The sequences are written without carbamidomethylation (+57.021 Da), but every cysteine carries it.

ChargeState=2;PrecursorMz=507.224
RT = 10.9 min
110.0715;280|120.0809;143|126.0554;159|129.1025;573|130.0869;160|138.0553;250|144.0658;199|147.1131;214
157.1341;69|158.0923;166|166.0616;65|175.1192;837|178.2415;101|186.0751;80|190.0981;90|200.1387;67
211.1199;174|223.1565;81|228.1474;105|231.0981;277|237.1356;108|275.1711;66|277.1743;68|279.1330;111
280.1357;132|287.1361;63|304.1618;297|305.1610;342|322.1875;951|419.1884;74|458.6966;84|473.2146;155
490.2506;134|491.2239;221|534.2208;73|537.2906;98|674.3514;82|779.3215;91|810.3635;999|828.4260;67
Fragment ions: [(120.0809, "immonium F"), (158.0923, "y(1)-NH3"), (175.1192, "y(1)"), (419.1884, "y(3)"), (534.2208, "y(4)")]
First choice: M[+15.9949]GFKDEDR
Chance of being right: 90%
Modifications: oxidation on M1
Theoretical neutral mass: 1012.4284 Da
Matched intensity: 16%
Bond coverage: 3 of 7
Residues whose order the peaks leave open: M1-K4, E6-D7

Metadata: Material from Moorella thermoacetica ATCC 39073 was analysed. Sample details: strain: ATCC 39073. Digestion was done with trypsin. Acquisition details: instrument Orbitrap Fusion Lumos, fragmentation HCD.